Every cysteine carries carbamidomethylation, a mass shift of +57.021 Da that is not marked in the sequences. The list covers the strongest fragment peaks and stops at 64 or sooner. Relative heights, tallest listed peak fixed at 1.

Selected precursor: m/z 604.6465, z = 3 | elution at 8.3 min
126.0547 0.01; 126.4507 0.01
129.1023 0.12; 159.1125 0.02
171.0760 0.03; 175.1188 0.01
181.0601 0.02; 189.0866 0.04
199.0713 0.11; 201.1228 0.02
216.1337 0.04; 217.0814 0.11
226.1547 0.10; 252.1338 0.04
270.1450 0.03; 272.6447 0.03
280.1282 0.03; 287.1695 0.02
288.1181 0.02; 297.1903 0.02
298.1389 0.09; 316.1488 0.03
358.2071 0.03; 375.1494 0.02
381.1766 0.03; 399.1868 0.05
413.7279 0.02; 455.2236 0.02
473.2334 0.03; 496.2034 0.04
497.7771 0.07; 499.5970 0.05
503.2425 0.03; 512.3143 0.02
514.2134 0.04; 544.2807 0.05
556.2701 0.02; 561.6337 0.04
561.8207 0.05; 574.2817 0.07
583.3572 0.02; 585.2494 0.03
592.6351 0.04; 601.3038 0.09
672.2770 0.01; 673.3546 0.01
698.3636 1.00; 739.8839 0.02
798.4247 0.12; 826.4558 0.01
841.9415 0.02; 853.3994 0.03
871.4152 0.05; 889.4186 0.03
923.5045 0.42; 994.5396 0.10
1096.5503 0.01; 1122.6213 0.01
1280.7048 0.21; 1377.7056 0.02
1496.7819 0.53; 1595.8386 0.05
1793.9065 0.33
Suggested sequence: ESVTDASKAPKPGPQSGR - secure, 99%
PTMs: none | Molecular formula: C75H126N24O28 | Precursor mass error: +0.2 ppm | Matched intensity: 80%
Fragment matches: y1 (175.1188) | a2 (189.0866) | b2-H2O (199.0713) | int(VT) (201.1228) | int(SK) (216.1337) | b2 (217.0814) | int(PK) (226.1547) | int(PGP) (252.1338) | y5 2+ (272.6447) | int(ASK) (287.1695) | int(TDA) (288.1181) | int(KAP) (297.1903) | b3-H2O (298.1389) | b3 (316.1488) | int(ASKA) (358.2071) | int(TDAS) (375.1494) | b4-H2O (399.1868) | y8 2+ (413.7279) | y10 2+ (497.7771) | y15 3+ (499.5970) | b5-H2O (514.2134) | y5 (544.2807) | y17 3+ (561.6337) | y11 2+ (561.8207) | b6-H2O (585.2494) | y6 (601.3038) | b7-H2O (672.2770) | y7 (698.3636) | y15-H2O 2+ (739.8839) | y16 2+ (798.4247) | y8 (826.4558) | y17 2+ (841.9415) | b9-H2O (871.4152) | b9 (889.4186) | y9 (923.5045) | y10 (994.5396) | b11-H2O (1096.5503) | y11 (1122.6213) | y13 (1280.7048) | y14-H2O (1377.7056) | y15 (1496.7819) | y16 (1595.8386)

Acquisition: The sample was sourced from Sordaria macrospora. The sample was digested using trypsin.